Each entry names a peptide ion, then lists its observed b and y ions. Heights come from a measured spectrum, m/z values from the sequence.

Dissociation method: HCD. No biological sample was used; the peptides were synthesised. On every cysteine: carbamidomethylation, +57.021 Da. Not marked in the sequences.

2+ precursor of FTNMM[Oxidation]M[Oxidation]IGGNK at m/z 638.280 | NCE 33
147.113 <69> <y1>
249.123 <38> <b2>
261.156 <22> <y2>
318.177 <24> <y3>
363.166 <33> <b3>
375.199 <100> <y4>
457.201 <15> <y8++>
488.283 <52> <y5>
564.746 <16> <y10++>
635.318 <42> <y6>
782.354 <66> <y7>
913.394 <30> <y8>
1027.437 <45> <y9>

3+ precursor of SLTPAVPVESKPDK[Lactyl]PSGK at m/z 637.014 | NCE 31
147.113 <29> <y1>
201.123 <71> <b2>
204.134 <1> <y2>
302.171 <29> <b3>
388.219 <15> <y4>
400.711 <3> <y7++>
464.759 <2> <y8++>
508.275 <1> <y9++>
555.314 <3> <b11++>
569.329 <1> <b6>
572.796 <6> <y10++>
588.335 <10> <y5>
670.856 <100> <y12++>
720.391 <24> <y13++>
755.909 <7> <y14++>
800.415 <27> <y7>
854.959 <2> <y16++>
928.510 <1> <y8>
1015.542 <10> <y9>
1144.584 <6> <y10>
1321.700 <1> <b13>
1340.706 <23> <y12>
1439.774 <2> <y13>

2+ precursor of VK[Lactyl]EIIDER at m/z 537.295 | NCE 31
175.119 <64> <y1>
300.192 <40> <b2>
304.162 <66> <y2>
387.703 <1> <y6++>
419.188 <15> <y3>
429.234 <32> <b3>
450.240 <1> <b7++>
487.761 <20> <y7++>
542.318 <8> <b4>
645.357 <39> <y5>
655.403 <2> <b5>
770.429 <1> <b6>
774.399 <100> <y6>
899.472 <1> <b7>
974.515 <24> <y7>